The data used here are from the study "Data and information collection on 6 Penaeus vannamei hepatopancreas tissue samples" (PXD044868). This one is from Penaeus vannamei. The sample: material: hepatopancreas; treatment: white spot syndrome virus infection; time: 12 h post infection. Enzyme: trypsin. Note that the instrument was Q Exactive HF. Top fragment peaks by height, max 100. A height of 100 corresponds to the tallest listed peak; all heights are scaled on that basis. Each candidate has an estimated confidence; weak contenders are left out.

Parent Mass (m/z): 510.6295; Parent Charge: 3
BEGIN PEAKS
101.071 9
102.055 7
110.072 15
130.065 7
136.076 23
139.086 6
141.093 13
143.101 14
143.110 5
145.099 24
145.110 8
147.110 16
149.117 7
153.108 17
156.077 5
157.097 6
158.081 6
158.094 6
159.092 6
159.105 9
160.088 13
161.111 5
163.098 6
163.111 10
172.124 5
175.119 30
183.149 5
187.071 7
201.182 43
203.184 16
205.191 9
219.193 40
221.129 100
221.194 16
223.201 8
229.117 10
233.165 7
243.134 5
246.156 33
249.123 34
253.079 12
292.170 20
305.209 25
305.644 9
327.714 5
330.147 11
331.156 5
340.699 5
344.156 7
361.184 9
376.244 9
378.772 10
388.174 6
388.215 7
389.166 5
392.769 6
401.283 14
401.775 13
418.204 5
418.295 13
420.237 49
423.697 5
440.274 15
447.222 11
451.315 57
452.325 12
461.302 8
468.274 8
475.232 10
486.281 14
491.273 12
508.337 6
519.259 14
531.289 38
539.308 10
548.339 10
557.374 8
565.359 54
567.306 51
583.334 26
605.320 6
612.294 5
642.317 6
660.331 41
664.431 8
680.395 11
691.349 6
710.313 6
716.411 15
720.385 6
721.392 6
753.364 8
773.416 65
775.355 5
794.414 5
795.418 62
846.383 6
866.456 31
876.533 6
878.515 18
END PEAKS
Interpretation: [iTRAQ8plex]-DFLDAVNK[iTRAQ8plex], probability 99%
Modifications: an iTRAQ 8-plex tag on the N-terminus and an iTRAQ 8-plex tag on K8; Intensity explained: 24%; Bonds covered: 7 of 7; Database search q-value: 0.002; Stretches of unproven order: none
Annotated peaks: 305.21 cleaved tag; 420.24 b1; 447.22 FLDA internal; 451.32 y1; 539.31 a2; 548.34 y2-17; 565.36 y2; 567.31 b2; 664.43 y3; 680.40 b3; 795.42 b4; 866.46 b5